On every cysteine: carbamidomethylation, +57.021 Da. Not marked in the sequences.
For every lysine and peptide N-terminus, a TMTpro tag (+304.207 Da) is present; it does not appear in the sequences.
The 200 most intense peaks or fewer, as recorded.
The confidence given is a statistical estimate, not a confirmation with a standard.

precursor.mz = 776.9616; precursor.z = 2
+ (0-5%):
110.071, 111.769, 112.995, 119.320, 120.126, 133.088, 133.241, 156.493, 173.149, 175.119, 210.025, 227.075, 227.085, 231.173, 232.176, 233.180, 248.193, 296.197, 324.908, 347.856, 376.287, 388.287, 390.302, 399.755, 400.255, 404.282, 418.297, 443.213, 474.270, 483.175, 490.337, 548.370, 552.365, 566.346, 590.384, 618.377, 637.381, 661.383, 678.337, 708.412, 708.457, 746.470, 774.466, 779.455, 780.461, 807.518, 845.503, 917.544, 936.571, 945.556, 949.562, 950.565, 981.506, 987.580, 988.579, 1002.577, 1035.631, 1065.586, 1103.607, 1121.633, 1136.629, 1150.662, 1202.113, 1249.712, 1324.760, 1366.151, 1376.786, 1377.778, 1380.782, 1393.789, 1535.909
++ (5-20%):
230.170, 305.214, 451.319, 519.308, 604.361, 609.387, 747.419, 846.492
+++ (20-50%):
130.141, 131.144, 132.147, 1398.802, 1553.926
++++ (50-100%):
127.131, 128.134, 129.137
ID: IADGLAAADK
Reliability: 99%
Modified residues: only the fixed ones
Molecular formula: C56[13C]14H119N13[15N]4O21
Calculated mass: 1551.9118 Da
Cleavages seen: 8 of 9
Measured neutral mass: 1551.909 Da
Order taken from the database: A2-D3
Annotation:
* 451.319 = y1
* 566.346 = y2
* 637.381 = y3
* 779.455 = y5
* 949.562 = y7
* 418.297 = b1
* 604.361 = b3
* 661.383 = b4
* 774.466 = b5
* 845.503 = b6
* 987.580 = b8
* 390.302 = a1
* 746.470 = a5
* 305.214 = tag ion
* 127.131 = reporter
* 128.134 = reporter
* 129.137 = reporter
* 130.141 = reporter
* 131.144 = reporter
* 132.147 = reporter
* 988.579 = b8+i

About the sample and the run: Cleaved with trypsin. Instrument = Orbitrap Exploris 480. Fragments with a clear isotope pattern were recalculated as singly charged ions.